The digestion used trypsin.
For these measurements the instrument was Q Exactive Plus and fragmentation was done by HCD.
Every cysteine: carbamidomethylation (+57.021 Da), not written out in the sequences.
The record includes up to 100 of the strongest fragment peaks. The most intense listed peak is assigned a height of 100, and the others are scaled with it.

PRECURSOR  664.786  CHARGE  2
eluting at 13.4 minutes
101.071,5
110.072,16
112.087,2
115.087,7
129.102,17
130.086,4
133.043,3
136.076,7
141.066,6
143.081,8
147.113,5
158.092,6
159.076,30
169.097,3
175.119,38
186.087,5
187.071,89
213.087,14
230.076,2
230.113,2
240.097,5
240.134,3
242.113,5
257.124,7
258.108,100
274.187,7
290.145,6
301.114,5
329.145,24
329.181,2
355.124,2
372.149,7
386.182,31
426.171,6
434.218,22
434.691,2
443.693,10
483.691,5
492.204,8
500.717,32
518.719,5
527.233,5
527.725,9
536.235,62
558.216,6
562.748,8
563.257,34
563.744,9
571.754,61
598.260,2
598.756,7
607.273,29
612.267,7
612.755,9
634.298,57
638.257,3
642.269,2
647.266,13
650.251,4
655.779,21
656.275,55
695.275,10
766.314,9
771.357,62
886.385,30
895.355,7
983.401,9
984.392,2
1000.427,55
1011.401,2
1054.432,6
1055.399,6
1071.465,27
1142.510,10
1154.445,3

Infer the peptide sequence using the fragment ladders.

The 2+ precursor at m/z 664.786 corresponds to a neutral mass of 1327.557 Da.

The y series goes from the C-terminus, and its starting value is water plus a proton (19.018):
y1 175.119: +156.101 = R
y2 274.187: +99.068 = V
y3 434.218: +160.031 = C(+57.02)
y4 563.257: +129.039 = E
y5 634.298: +71.041 = A
y6 771.357: +137.059 = H
y7 886.385: +115.028 = D
y8 1000.427: +114.042 = N
y9 1071.465: +71.038 = A
y10 1142.510: +71.045 = A
From the last y ion to the intact peptide (MH+): 186.05 = maybe A + D, or E + G; order not shown

b series (read from the N-terminus; start 1.007, a proton):
b? 187.071: +186.064 = maybe W, or A + D, or E + G; order not shown
b? 258.108: +71.037 = A
b? 329.145: +71.037 = A
b? 558.216: +229.071 = maybe D + N; order not shown
b? 695.275: +137.059 = H
b? 766.314: +71.039 = A
b? 895.355: +129.041 = E
b? 1154.445: +259.090 = maybe C(+57.02) + V, or M + Q; order not shown
Gap from the last b ion to MH+ - H2O: 156.11 = R

The steps fix <186.064>AANDHAECVR, where a mass stands for residues that they leave open.

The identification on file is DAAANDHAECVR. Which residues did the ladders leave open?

186.064 = DA (calculated 186.064)
Whole peptide: calculated 1327.558 Da, measured 1327.557.

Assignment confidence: 99%
Assigned peaks:
| m/z | ion |
|---|---|
| 175.119 | y1 |
| 274.187 | y2 |
| 434.218 | y3 |
| 563.257 | y4 |
| 634.298 | y5 |
| 771.357 | y6 |
| 386.182 | y6(2+) |
| 886.385 | y7 |
| 443.693 | y7(2+) |
| 1000.427 | y8 |
| 500.717 | y8(2+) |
| 1071.465 | y9 |
| 536.235 | y9(2+) |
| 1142.510 | y10 |
| 571.754 | y10(2+) |
| 607.273 | y11(2+) |
| 187.071 | b2 |
| 258.108 | b3 |
| 329.145 | b4 |
| 558.216 | b6 |
| 695.275 | b7 |
| 766.314 | b8 |
| 895.355 | b9 |
| 1154.445 | b11 |
| 158.092 | y1-NH3 |
| 434.691 | y7-H2O(2+) |
| 983.401 | y8-NH3 |
| 492.204 | y8-NH3(2+) |
| 1054.432 | y9-NH3 |
| 527.233 | y9-H2O(2+) |
| 527.725 | y9-NH3(2+) |
| 562.748 | y10-H2O(2+) |
| 598.756 | y11-NH3(2+) |
| 240.097 | b3-H2O |
| 159.076 | a2 |
| 230.113 | a3 |
| 655.779 | precursor-H2O(2+) |
| 656.275 | precursor-NH3(2+) |
| 115.087 | AA-CO internal |
| 143.081 | AA internal |
| 186.087 | AN internal |
| 230.076 | ND internal |
| 257.124 | AAN internal |
| 301.114 | AND internal |
| 372.149 | AAND internal |
| 110.072 | immonium H |
| 112.087 | immonium R-NH3 |
| 133.043 | immonium C(cam) |